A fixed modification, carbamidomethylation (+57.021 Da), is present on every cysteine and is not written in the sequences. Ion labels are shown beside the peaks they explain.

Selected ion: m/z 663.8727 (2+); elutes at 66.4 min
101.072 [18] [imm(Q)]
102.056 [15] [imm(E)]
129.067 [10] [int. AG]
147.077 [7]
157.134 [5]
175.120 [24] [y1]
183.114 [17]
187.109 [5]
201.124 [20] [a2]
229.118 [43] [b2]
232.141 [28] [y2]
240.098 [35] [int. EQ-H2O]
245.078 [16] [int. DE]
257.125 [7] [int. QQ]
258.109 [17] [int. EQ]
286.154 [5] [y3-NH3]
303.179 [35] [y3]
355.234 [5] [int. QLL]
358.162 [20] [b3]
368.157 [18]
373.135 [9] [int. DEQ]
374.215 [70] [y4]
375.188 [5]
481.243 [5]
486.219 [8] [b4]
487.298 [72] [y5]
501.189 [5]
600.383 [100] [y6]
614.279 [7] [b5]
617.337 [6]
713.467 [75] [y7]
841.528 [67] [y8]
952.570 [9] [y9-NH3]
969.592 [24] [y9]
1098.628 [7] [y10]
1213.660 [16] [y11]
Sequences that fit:
- LDEQQLLLAAGR 99%
Formula: C57H99N17O19 | Theoretical neutral mass: 1325.7303 Da | Precursor error: +0.4 ppm | Share of listed intensity explained: 91% | Precursor neutral mass: 1325.731 Da | Order not fixed by the main ion series: none

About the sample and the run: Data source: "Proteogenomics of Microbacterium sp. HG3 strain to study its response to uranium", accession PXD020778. Taxon: Microbacterium sp. Sample details: strain: HG3. The peptides result from digestion with trypsin. Tandem mass spectra were obtained on Q Exactive HF.